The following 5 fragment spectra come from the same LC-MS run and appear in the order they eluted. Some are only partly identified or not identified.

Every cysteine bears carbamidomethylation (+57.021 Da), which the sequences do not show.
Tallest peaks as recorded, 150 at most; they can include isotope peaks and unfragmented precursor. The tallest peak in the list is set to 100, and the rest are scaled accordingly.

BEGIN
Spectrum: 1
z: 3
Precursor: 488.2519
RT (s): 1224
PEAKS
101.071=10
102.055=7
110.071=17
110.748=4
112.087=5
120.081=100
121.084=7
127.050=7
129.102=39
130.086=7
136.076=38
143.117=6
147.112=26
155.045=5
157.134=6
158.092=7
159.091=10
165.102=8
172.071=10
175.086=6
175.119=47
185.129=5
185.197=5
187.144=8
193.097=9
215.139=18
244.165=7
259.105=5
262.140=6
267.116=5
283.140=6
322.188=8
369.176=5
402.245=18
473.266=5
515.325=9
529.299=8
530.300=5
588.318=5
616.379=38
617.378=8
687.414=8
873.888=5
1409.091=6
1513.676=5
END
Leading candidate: GNTNFNQATLNLR
Certainty: low
Alternatives: GNTNFNQATINLR - low
Mass alone cannot separate the I and L versions.
Peak annotations (first sequence): 101.071 immonium Q; 112.087 immonium R-NH3; 120.081 immonium F; 121.084 immonium F isotope; 155.045 b2-NH3; 158.092 y1-NH3; 172.071 b2; 175.119 y1; 187.144 internal TL-CO; 215.139 internal TL; 402.245 y3; 515.325 y4; 616.379 y5; 617.378 y5 isotope; 687.414 y6

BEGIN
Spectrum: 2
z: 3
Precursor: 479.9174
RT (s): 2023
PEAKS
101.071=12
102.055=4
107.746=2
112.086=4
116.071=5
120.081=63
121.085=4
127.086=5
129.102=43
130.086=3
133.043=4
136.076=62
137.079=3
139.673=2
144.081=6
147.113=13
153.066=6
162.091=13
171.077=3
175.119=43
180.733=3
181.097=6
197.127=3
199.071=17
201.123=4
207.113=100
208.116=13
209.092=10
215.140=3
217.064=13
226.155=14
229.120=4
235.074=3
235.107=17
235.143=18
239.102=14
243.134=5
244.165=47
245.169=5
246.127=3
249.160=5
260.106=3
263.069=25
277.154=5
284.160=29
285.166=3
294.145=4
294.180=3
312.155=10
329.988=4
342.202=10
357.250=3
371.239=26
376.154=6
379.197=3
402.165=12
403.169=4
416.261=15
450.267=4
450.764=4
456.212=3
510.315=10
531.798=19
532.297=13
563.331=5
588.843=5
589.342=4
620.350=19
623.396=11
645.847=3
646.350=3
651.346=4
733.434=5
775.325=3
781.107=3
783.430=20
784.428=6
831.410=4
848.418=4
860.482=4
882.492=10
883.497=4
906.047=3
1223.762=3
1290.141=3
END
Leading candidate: M(+15.99)DLYVCLRPVR
Certainty: very high
Source protein: Isocitrate dehydrogenase [NADP] (icd, P56063); Taxon: Helicobacter pylori; Stretches of unproven order: V5-R8, P9-V10
Peak annotations: 112.086 immonium R-NH3; 133.043 immonium C(cam); 136.076 immonium Y; 137.079 immonium Y isotope; 175.119 y1; 199.071 b2-CH4SO; 235.074 a2; 263.069 b2; 312.155 b3-CH4SO; 371.239 y3; 376.154 b3; 450.267 y7²⁺; 450.764 y7²⁺ isotope; 510.315 y4-NH3; 531.798 y8²⁺; 532.297 y8²⁺ isotope; 623.396 y5-NH3; 645.847 y10²⁺; 646.350 y10²⁺ isotope; 783.430 y6-NH3; 784.428 y6-NH3 isotope; 882.492 y7-NH3; 883.497 y7-NH3 isotope

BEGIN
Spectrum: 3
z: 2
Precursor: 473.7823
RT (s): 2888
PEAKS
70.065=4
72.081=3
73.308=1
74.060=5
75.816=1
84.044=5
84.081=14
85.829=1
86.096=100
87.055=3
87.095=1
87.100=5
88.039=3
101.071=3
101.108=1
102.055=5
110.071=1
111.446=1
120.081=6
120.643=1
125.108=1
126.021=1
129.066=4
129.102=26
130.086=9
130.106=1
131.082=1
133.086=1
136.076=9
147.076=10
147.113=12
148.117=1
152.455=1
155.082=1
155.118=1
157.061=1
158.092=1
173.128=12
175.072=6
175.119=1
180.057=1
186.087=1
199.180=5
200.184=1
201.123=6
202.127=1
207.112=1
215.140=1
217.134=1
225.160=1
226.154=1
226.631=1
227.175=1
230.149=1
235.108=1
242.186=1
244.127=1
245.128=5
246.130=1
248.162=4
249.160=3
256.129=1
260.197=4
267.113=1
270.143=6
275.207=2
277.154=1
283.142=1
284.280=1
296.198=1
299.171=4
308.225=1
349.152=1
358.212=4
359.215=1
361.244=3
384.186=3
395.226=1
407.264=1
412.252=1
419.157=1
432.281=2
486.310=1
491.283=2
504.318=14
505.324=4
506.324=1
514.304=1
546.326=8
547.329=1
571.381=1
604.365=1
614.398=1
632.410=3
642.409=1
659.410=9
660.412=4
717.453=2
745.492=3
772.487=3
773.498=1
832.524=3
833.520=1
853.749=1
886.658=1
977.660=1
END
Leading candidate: SSLLNALTK
Certainty: very high
Source protein: GTPase Der (der, O25505); Taxon: Helicobacter pylori; Stretches of unproven order: none
Peak annotations: 74.060 immonium T; 84.081 immonium K-NH3; 86.096 immonium L/I; 87.055 immonium N; 87.100 immonium L/I isotope; 101.108 immonium K; 129.102 y1-H2O; 130.086 y1-NH3; 130.106 y1-H2O isotope; 147.076 a2; 147.113 y1; 148.117 y1 isotope; 157.061 b2-H2O; 158.092 internal NA-CO; 175.072 b2; 186.087 internal NA; 199.180 internal LL-CO; 200.184 internal LL-CO isotope; 215.140 internal LT; 227.175 internal LL; 230.149 y2-H2O; 248.162 y2; 270.143 b3-H2O; 299.171 internal LNA; 361.244 y3; 432.281 y4; 546.326 y5; 547.329 y5 isotope; 659.410 y6; 660.412 y6 isotope; 772.487 y7
Probable second peptide in the scan: LSLKPFLK (2+), giving 201.123 b2; 260.197 y2; 407.264 y3; 504.318 y4; 632.410 y5; 745.492 y6; 832.524 y7

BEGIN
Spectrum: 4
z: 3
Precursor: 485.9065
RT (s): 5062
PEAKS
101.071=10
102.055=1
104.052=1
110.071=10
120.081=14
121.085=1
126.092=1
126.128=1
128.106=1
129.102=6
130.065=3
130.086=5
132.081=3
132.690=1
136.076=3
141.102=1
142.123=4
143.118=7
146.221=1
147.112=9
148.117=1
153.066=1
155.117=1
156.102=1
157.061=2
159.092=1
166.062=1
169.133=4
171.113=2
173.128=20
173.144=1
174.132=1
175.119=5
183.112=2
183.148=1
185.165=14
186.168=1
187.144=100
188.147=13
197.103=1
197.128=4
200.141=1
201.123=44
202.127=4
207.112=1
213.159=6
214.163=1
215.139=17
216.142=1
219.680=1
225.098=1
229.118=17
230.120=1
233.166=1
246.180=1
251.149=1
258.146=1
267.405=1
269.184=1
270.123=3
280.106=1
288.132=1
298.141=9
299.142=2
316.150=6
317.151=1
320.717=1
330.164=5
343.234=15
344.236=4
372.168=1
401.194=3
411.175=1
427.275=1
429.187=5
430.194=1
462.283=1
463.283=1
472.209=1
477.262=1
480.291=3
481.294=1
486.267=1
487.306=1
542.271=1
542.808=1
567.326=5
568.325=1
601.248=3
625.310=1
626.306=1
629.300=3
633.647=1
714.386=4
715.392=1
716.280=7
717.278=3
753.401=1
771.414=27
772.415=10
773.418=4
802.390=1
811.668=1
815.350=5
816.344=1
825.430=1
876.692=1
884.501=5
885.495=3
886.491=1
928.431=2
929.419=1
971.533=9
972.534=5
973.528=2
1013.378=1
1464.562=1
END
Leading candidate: EWIVLVDECHR
Certainty: high
Stretches of unproven order: E1-V4, C9-H10
Peak annotations: 102.055 a1; 110.071 immonium H; 159.092 immonium W; 175.119 y1; 288.132 a2; 472.209 y3; 601.248 y4; 716.280 y5; 717.278 y5 isotope; 815.350 y6; 928.431 y7

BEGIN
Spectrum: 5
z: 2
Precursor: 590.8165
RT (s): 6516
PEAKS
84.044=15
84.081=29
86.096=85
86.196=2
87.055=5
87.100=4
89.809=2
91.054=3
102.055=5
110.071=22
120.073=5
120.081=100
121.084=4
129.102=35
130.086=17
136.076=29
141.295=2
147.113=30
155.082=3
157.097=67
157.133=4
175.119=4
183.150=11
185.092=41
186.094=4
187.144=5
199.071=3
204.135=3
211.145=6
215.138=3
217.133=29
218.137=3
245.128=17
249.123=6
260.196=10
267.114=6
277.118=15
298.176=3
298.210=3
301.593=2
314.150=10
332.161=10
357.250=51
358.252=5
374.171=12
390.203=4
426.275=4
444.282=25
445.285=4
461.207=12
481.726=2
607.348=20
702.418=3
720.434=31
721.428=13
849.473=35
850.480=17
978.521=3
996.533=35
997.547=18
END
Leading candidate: SPFELYSPLK
Certainty: very high
Source protein: Epoxyqueuosine reductase QueH (queH, O24926); Taxon: Helicobacter pylori; Stretches of unproven order: S1-P2
Peak annotations: 84.044 immonium E-H2O; 84.081 immonium K-NH3; 86.096 immonium L/I; 87.100 immonium L/I isotope; 102.055 immonium E; 120.081 immonium F; 121.084 immonium F isotope; 129.102 y1-H2O; 130.086 y1-NH3; 136.076 immonium Y; 147.113 y1; 157.097 a2; 183.150 internal PL-CO; 185.092 b2; 186.094 b2 isotope; 211.145 internal PL; 217.133 internal PF-CO; 218.137 internal PF-CO isotope; 245.128 internal PF; 249.123 internal FE-CO; 260.196 y2; 277.118 internal FE; 298.176 internal SPL; 314.150 b3-H2O; 332.161 b3; 357.250 y3; 358.252 y3 isotope; 374.171 internal PFE; 390.203 internal FEL; 426.275 y4-H2O; 444.282 y4; 445.285 y4 isotope; 461.207 b4; 607.348 y5; 702.418 y6-H2O; 720.434 y6; 849.473 y7; 850.480 y7 isotope; 978.521 y8-H2O; 996.533 y8

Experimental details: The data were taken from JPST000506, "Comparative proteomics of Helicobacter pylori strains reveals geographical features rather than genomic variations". Conditions of this sample: organism: Helicobacter pylori. Proteins were subjected to digestion with trypsin.